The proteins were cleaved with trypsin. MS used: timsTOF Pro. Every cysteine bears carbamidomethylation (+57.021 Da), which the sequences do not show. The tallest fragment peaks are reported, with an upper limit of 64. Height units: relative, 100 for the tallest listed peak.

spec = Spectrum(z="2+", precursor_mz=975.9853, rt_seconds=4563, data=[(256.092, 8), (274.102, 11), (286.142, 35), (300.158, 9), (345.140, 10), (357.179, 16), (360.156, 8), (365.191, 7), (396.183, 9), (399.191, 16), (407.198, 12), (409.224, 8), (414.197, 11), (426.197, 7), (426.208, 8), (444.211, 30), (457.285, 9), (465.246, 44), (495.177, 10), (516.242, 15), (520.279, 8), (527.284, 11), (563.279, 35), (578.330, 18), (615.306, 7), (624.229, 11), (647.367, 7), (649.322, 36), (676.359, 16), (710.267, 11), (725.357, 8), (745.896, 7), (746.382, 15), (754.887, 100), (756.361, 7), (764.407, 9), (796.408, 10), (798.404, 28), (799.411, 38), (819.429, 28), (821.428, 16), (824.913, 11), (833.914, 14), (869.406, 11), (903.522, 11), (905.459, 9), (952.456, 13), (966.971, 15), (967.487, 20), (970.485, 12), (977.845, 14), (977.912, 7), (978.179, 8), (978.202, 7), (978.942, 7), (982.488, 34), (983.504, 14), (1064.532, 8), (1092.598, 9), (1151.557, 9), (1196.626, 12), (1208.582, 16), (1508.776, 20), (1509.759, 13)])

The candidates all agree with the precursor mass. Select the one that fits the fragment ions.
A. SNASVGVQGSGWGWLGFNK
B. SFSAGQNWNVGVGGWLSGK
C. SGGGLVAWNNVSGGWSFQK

The peptide is SNASVGVQGSGWGWLGFNK (A). Number of matched b and y ions: 11 for A, 0 for B and 0 for C.

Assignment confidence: 0.99
What each peak is: y4 at 465.246, y5 at 578.330, y6 at 764.407, y7 at 821.428, y9 at 1064.532, y10 at 1151.557, y11 at 1208.582, y15(2+) at 796.408, b4 at 360.156, b6 at 516.242, b7 at 615.306, b3-17 at 256.092, b8-18 at 725.357, b10-18 at 869.406, parent-18(2+) at 966.971